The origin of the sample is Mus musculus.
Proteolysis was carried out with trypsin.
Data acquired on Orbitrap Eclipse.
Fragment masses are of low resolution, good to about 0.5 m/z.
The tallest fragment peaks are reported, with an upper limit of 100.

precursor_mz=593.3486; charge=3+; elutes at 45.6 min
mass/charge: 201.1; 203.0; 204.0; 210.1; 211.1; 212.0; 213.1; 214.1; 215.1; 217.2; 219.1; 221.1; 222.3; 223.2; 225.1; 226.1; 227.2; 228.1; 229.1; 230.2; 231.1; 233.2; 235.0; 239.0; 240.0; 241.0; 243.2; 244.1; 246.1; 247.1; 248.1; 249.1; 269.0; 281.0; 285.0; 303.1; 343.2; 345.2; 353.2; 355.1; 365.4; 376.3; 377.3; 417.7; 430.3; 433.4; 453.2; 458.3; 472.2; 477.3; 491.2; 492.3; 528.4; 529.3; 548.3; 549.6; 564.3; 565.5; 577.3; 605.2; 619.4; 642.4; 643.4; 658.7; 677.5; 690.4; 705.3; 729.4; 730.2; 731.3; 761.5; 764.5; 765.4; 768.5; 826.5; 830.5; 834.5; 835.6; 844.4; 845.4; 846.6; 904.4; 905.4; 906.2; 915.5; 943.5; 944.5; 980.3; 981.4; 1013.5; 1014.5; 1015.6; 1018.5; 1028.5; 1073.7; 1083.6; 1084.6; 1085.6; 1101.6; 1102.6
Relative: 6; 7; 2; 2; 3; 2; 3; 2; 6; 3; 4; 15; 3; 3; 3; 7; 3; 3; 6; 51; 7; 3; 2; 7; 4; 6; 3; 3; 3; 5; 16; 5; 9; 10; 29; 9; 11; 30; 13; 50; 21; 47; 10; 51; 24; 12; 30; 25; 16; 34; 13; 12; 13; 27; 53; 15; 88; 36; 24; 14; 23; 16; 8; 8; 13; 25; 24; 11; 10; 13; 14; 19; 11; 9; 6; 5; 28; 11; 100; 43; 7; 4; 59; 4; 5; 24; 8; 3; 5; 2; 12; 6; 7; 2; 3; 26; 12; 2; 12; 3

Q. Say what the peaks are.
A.
376.3 → y_1
477.3 → y_2
564.3 → y_3
677.5 → y_4
764.5 → y_5
343.2 → b_1
529.3 → b_3
642.4 → b_4
729.4 → b_5
844.4 → b_6
943.5 → b_7
1014.5 → b_8
1101.6 → b_9
826.5 → b_6-H2O
1083.6 → b_9-H2O
472.2 → b_2 or b_7++
377.3 → y_1 isotope
643.4 → b_4 isotope
765.4 → y_5 isotope
845.4 → b_6 isotope
944.5 → b_7 isotope
1015.6 → b_8 isotope
1084.6 → b_9-H2O isotope
1102.6 → b_9 isotope

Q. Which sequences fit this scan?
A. (tmt)-LEGLSDVASISTK(tmt) (very strong)

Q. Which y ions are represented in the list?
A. y1, y2, y3, y4 and y5.

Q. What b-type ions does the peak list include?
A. b1, b3, b4, b5, b6, b7, b8 and b9.

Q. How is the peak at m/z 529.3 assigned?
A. The annotation at m/z 529.3 is b_3, which stands for the first 3 residues (LEG), charge 1+.

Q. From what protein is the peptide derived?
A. StAR-related lipid transfer protein 4 (Stard4, Q99JV5), residues 17 to 29.